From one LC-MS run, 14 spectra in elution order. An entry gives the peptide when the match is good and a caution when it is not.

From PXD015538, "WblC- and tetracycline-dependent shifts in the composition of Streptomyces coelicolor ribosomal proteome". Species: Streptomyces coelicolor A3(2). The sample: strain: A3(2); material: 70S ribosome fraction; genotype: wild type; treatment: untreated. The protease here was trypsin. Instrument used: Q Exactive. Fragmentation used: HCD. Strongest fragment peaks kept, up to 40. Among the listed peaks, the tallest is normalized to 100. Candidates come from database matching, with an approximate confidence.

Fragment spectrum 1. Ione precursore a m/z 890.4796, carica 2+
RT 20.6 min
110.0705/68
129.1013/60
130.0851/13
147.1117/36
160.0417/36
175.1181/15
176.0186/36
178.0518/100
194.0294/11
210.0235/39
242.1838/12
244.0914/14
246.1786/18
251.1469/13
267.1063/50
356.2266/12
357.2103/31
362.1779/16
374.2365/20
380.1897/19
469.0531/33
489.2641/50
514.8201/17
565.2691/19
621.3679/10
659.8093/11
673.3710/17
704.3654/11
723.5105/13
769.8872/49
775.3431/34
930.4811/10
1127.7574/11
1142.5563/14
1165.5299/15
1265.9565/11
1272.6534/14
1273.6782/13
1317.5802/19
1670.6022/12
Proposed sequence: KIHEIQTIEQAN(+0.98)QVK (98%)
Calculated monoisotopic mass: 1778.9527 Da
Error: -4.5 ppm
Bonds covered: 7 of 14
Stretches of unproven order: K1-I2, H3-I5, Q6-T7, I8-A11
Marked peaks:
* 110.0705 = H immonium
* 129.1013 = y1-H2O
* 130.0851 = y1-NH3
* 147.1117 = y1
* 242.1838 = b2
* 246.1786 = y2
* 356.2266 = y3-H2O
* 357.2103 = y3-NH3
* 362.1779 = internal IHE-H2O
* 374.2365 = y3
* 380.1897 = internal IHE
* 489.2641 = y4
* 621.3679 = b5
* 769.8872 = y13²⁺
* 930.4811 = y8
* 1142.5563 = y10-NH3
* 1273.6782 = b11-H2O

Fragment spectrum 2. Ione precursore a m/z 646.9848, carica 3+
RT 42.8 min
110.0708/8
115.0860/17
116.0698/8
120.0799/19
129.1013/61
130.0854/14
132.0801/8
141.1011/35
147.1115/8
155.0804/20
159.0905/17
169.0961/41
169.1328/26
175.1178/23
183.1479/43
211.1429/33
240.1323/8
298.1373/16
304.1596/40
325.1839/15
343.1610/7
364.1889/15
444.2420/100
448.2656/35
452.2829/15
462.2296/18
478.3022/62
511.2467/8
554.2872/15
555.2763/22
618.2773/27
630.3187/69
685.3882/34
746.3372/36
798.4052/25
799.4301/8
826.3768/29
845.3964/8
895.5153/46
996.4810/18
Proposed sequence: WGVRDPDLGPVQAQDER isolated at M+1 (99%)
Calculated monoisotopic mass: 1936.9391 Da
Bonds covered: 7 of 16
Stretches of unproven order: W1-D7, L8-G9, A13-D15
Marked peaks:
* 159.0905 = W immonium
* 175.1178 = y1
* 304.1596 = y2
* 325.1839 = internal PVQ
* 618.2773 = y5
* 746.3372 = y6
* 826.3768 = b7
* 845.3964 = y7
* 996.4810 = b9

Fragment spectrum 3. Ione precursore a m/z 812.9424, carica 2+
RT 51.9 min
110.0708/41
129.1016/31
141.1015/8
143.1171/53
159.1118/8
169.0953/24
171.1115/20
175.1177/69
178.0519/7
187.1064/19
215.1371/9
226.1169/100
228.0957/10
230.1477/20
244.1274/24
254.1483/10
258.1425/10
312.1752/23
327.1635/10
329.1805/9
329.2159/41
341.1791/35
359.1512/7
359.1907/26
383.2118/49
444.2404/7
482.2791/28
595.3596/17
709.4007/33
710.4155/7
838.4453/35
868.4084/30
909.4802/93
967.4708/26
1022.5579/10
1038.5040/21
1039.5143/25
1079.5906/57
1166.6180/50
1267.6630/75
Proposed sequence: VSGITSGLAENIVAHR isolated at M+1 (99%)
Calculated monoisotopic mass: 1622.8740 Da
Bonds covered: 14 of 15
Stretches of unproven order: V1-S2
Marked peaks:
* 110.0708 = H immonium
* 143.1171 = internal GI-CO
* 159.1118 = a2
* 169.0953 = b2-H2O
* 171.1115 = internal GI
* 175.1177 = y1
* 187.1064 = b2
* 215.1371 = internal IT
* 226.1169 = b3-H2O
* 244.1274 = b3
* 258.1425 = internal SGI
* 312.1752 = y2
* 329.1805 = internal SGLA
* 359.1907 = internal SGIT
* 383.2118 = y3
* 482.2791 = y4
* 595.3596 = y5
* 709.4007 = y6
* 838.4453 = y7
* 909.4802 = y8
* 1022.5579 = y9
* 1079.5906 = y10
* 1166.6180 = y11
* 1267.6630 = y12

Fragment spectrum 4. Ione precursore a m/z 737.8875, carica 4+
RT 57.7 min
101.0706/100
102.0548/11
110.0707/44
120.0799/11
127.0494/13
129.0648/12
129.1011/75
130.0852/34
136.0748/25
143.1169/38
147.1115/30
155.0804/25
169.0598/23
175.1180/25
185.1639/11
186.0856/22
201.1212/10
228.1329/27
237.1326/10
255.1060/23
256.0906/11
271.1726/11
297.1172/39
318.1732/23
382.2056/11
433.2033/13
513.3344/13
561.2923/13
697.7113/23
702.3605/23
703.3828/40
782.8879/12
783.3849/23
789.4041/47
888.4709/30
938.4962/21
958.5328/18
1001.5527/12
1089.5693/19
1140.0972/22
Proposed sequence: GSQAGGIVTTEAPIHVSNVQLVVEKDGNK isolated at M+1 (45%); GSQAGGIVTTEAPIHVSN(+0.98)VQLVVEKDGNK (25%); GSQAGGIVTTEAPIHVSNVQ(+0.98)LVVEKDGNK (10%)
Marked peaks (best match):
* 101.0706 = Q immonium
* 102.0548 = E immonium
* 110.0707 = H immonium
* 127.0494 = b2-H2O
* 129.1011 = y1-H2O
* 130.0852 = y1-NH3
* 147.1115 = y1
* 186.0856 = internal AGG
* 228.1329 = internal GGI
* 255.1060 = b3-H2O
* 256.0906 = b3-NH3
* 318.1732 = y3
* 433.2033 = y4
* 561.2923 = y5
* 789.4041 = y7
* 888.4709 = y8
* 1001.5527 = y9

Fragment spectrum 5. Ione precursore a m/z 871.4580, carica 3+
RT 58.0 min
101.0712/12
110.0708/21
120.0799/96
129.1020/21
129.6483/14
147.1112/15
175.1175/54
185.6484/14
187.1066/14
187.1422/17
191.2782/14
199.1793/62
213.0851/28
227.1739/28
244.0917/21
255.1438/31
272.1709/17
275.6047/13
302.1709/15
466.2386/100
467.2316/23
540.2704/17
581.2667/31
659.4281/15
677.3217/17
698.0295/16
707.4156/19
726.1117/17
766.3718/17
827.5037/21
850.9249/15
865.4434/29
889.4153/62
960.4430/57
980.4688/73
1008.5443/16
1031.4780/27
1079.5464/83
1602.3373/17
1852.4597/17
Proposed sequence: IILTHEVSGLGAAGDVVDVK(+57.02)DGYAR (40%)
Marked peaks:
* 110.0708 = H immonium
* 175.1175 = y1
* 187.1066 = internal VS
* 199.1793 = a2
* 227.1739 = b2
* 244.0917 = internal AGD
* 466.2386 = y4
* 540.2704 = y9²⁺
* 581.2667 = y5
* 707.4156 = b6
* 766.3718 = y6
* 865.4434 = y7
* 980.4688 = y8
* 1079.5464 = y9

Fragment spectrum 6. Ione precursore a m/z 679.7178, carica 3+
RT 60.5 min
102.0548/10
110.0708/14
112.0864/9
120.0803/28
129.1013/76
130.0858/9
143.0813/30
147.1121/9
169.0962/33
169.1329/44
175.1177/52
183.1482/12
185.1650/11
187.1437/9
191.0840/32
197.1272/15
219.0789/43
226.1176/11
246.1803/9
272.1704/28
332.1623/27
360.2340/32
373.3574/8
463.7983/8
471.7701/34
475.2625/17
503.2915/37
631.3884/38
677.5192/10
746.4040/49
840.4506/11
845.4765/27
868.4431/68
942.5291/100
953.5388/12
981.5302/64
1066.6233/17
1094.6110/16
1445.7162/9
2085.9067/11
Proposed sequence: EAARPLTELLPVDKATVGR isolated at M+1 (90%)
Calculated monoisotopic mass: 2035.1426 Da
Bonds covered: 8 of 18
Stretches of unproven order: E1-E8, A15-G18
Marked peaks:
* 102.0548 = a1
* 112.0864 = R-NH3 immonium
* 143.0813 = internal AA
* 169.1329 = internal PV-CO
* 175.1177 = y1
* 197.1272 = internal PV
* 471.7701 = y9²⁺
* 503.2915 = y5
* 631.3884 = y6
* 746.4040 = y7
* 840.4506 = a8
* 845.4765 = y8
* 868.4431 = b8
* 942.5291 = y9
* 953.5388 = a9
* 981.5302 = b9
* 1066.6233 = a10
* 1094.6110 = b10

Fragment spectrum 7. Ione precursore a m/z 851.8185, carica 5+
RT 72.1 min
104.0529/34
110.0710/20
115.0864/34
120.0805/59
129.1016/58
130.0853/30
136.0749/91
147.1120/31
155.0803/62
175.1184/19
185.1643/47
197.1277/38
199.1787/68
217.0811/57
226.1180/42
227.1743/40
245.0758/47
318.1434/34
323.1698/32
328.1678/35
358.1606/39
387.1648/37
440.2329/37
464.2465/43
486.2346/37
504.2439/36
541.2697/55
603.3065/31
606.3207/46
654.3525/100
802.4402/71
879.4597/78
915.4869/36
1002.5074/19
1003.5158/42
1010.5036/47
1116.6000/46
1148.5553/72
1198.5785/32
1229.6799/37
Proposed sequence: TARPDLPQMLTMPGYSVVPEETDTKEKYDSAPVAAGPYK isolated at M+2 (60%)
Marked peaks:
* 104.0529 = M immonium
* 129.1016 = y1-H2O
* 130.0853 = y1-NH3
* 136.0749 = Y immonium
* 147.1120 = y1
* 155.0803 = b2-H2O
* 197.1277 = internal VP
* 217.0811 = internal TD
* 226.1180 = internal PQ
* 318.1434 = internal PGY
* 387.1648 = internal TMPG
* 440.2329 = b8²⁺
* 464.2465 = y4
* 504.2439 = internal PGYSV
* 541.2697 = b5
* 603.3065 = internal PGYSVV
* 606.3207 = y6
* 654.3525 = b6
* 802.4402 = y8
* 879.4597 = b8
* 1010.5036 = b9
* 1148.5553 = y21²⁺
* 1198.5785 = b22-H2O²⁺

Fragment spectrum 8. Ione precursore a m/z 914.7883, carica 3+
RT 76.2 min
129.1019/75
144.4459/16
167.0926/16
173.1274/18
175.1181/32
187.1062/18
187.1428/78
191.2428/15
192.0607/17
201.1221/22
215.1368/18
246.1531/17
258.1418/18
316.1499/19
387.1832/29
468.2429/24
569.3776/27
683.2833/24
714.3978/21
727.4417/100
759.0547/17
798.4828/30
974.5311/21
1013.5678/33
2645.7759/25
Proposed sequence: SLDAVVEDC(+57.02)VN(+0.98)GVGVDVNTASAPLLAR (85%)
Calculated monoisotopic mass: 2741.3542 Da
Error: -4.0 ppm
Bonds covered: 9 of 26
Stretches of unproven order: S1-L2, V5-V17, N18-T19, S21-A22, P23-L25
Marked peaks:
* 173.1274 = a2
* 175.1181 = y1
* 201.1221 = b2
* 246.1531 = y2
* 316.1499 = b3
* 387.1832 = b4
* 468.2429 = b5-H2O
* 569.3776 = y5
* 727.4417 = y7
* 798.4828 = y8
* 1013.5678 = y10

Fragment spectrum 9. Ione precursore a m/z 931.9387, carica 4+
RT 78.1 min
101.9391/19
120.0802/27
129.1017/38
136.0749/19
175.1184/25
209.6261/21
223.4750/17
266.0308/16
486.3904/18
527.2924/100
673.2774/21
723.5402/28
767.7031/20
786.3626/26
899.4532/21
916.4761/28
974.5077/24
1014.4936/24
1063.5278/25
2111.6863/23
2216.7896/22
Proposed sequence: TREGNDLIDEMSESGVIDKTALVFGQM(+15.99)DEPPGTR isolated at M+1 (35%); TREGNDLIDEM(+15.99)SESGVIDKTALVFGQMDEPPGTR isolated at M+1 (25%)
Too few site-determining ions to place the modification firmly.
Marked peaks (best match):
* 120.0802 = F immonium
* 175.1184 = y1
* 527.2924 = y5
* 673.2774 = b6
* 786.3626 = b7
* 899.4532 = b8
* 1014.4936 = b9

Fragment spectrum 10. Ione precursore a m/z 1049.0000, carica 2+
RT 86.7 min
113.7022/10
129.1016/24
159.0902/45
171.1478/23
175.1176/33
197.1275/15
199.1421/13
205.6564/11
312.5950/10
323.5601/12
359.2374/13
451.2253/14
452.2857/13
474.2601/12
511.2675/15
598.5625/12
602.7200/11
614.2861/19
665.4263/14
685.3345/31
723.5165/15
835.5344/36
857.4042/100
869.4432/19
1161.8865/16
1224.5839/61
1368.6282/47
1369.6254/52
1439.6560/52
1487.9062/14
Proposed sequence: VVGSWQAGSPEEALAYFER isolated at M+1 (95%)
Calculated monoisotopic mass: 2095.0011 Da
Bonds covered: 8 of 18
Stretches of unproven order: G3-Q6, G8-S9, P10-E12, A13-A15, F17-E18
Marked peaks:
* 159.0902 = W immonium
* 171.1478 = a2
* 175.1176 = y1
* 199.1421 = b2
* 451.2253 = y3
* 511.2675 = b5-H2O
* 614.2861 = y4
* 869.4432 = y7
* 1224.5839 = y10
* 1368.6282 = y12
* 1369.6254 = y12 iso1
* 1439.6560 = y13

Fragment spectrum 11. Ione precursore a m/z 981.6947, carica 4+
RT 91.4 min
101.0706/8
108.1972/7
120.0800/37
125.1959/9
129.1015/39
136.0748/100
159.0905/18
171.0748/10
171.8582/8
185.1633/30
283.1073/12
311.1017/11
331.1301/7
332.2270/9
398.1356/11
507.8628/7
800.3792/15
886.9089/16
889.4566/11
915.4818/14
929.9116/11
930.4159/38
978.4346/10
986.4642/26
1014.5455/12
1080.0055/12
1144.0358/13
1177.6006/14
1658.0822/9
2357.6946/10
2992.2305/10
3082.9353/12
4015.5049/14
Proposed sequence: M(+15.99)YSSYITDGPTYLQQ(+0.98)WLSGDGTTYRDAYAGPDKGK isolated at M+1 (50%); M(+15.99)YSSYITDGPTYLQ(+0.98)QWLSGDGTTYRDAYAGPDKGK isolated at M+1 (5%)
Marked peaks (best match):
* 101.0706 = Q immonium
* 129.1015 = y1-H2O
* 136.0748 = Y immonium
* 159.0905 = W immonium
* 283.1073 = a2
* 311.1017 = b2
* 332.2270 = y3
* 398.1356 = b3
* 800.3792 = y15²⁺
* 889.4566 = y9-NH3
* 929.9116 = y18²⁺
* 930.4159 = y18²⁺ iso1
* 986.4642 = y19²⁺
* 1144.0358 = y21²⁺
* 1177.6006 = y11

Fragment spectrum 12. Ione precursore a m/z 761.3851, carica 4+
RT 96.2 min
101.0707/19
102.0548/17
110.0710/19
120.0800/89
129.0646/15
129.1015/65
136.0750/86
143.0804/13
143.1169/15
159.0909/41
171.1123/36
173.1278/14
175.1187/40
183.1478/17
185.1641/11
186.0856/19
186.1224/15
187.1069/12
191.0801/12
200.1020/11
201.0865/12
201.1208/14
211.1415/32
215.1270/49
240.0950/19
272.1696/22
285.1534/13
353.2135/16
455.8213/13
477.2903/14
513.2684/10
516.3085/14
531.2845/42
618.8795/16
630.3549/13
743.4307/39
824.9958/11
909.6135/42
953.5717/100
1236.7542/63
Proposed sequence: AASSGMSPDQFAQAVVEQGQVPLLVGEVAR isolated at M+1 (55%)
Marked peaks:
* 101.0707 = Q immonium
* 102.0548 = E immonium
* 120.0800 = F immonium
* 143.0804 = b2
* 175.1187 = y1
* 285.1534 = internal GQV
* 477.2903 = y9²⁺
* 513.2684 = y5-H2O
* 531.2845 = y5
* 630.3549 = y6
* 743.4307 = y7
* 953.5717 = y9

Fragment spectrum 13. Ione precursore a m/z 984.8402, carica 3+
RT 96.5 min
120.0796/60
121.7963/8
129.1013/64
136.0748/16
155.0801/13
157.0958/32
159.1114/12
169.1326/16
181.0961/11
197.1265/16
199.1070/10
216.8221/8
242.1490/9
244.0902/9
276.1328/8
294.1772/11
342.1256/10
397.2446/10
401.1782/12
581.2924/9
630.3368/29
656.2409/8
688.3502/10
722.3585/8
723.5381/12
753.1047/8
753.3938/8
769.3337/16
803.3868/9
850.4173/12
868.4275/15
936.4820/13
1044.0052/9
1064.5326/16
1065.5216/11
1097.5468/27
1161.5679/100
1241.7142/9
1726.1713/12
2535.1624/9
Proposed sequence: GVEPGYFQKFPVSIGALPEDADQLVFK isolated at M+1 (60%)
Marked peaks:
* 120.0796 = F immonium
* 129.1013 = a2
* 136.0748 = Y immonium
* 155.0801 = internal PG
* 157.0958 = b2
* 197.1265 = y3²⁺
* 242.1490 = internal QL
* 244.0902 = internal DQ
* 276.1328 = internal FQ
* 294.1772 = y2
* 342.1256 = internal PED
* 581.2924 = y10²⁺
* 1064.5326 = y9
* 1161.5679 = y10

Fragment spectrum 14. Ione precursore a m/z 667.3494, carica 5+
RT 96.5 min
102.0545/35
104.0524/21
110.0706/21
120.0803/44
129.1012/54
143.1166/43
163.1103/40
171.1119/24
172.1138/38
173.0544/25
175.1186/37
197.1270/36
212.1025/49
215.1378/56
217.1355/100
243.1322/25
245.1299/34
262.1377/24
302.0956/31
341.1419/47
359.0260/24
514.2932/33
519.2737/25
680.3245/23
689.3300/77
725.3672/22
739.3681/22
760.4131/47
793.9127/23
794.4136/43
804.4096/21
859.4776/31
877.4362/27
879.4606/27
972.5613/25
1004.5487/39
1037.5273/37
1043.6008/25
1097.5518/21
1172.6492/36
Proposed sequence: ELSIKHDVDPNEVVAVGDEIEALVLQKEDK isolated at M+1 (90%)
Calculated monoisotopic mass: 3330.7195 Da
Bonds covered: 11 of 29
Stretches of unproven order: E1-L2, S3-D9, P10-E12, V13-V16, G17-I20, L25-Q26, K27-E28, D29-K30
Marked peaks:
* 102.0545 = a1
* 110.0706 = H immonium
* 129.1012 = y1-H2O
* 215.1378 = a2
* 243.1322 = b2
* 262.1377 = y2
* 302.0956 = internal GDE
* 341.1419 = internal PNE
* 519.2737 = y4
* 680.3245 = b12-H2O²⁺
* 689.3300 = b12²⁺
* 760.4131 = y6
* 793.9127 = y14²⁺
* 794.4136 = y14²⁺ iso1
* 859.4776 = y7
* 972.5613 = y8
* 1037.5273 = b9
* 1043.6008 = y9
* 1172.6492 = y10